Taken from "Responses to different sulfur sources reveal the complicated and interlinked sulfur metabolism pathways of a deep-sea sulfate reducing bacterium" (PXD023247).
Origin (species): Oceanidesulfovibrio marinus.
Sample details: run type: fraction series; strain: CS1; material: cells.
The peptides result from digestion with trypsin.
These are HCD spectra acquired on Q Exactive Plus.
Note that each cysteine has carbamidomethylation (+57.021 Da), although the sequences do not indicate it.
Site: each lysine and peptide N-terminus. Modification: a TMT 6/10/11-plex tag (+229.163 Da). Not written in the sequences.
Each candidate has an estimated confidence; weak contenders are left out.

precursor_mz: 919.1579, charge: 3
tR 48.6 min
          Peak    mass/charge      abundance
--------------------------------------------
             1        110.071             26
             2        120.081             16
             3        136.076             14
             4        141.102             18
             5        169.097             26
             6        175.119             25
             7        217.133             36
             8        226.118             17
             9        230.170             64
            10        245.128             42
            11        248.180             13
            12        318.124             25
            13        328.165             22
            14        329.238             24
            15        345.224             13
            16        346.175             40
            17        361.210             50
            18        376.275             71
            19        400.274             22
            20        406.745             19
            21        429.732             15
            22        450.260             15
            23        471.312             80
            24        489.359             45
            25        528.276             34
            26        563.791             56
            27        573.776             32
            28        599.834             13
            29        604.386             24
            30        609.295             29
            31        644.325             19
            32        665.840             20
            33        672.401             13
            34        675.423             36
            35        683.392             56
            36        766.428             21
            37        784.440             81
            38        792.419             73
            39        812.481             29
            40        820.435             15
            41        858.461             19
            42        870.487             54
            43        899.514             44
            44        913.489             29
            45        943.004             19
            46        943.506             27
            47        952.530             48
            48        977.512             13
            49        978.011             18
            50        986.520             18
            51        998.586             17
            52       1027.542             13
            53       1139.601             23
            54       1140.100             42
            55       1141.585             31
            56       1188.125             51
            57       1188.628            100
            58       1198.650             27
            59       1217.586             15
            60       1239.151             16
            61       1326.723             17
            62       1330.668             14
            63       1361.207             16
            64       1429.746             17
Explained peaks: 376.275 (y1+), 489.359 (y2+), 604.386 (y3+), 675.423 (y4+), 812.481 (y5+), 406.745 (y5++), 899.514 (y6+), 450.260 (y6++), 998.586 (y7+), 1198.650 (y9+), 599.834 (y9++), 1326.723 (y10+), 361.210 (b1+), 644.325 (b4+), 858.461 (b6+), 986.520 (b7+), 1217.586 (b9+), 1330.668 (b10+), 1429.746 (b11+), 913.489 (precursor-NH3+++), 110.071 (Imm-H), 230.170 (tag ion)
Peptide candidates:
  MPADTLQCALVQAEVSHAN(deam)IK, high
Chemical formula: C113[13C]8H201N29[15N]2O37S2
Mass error: +2.5 ppm
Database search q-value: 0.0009
Precursor neutral mass: 2754.452 Da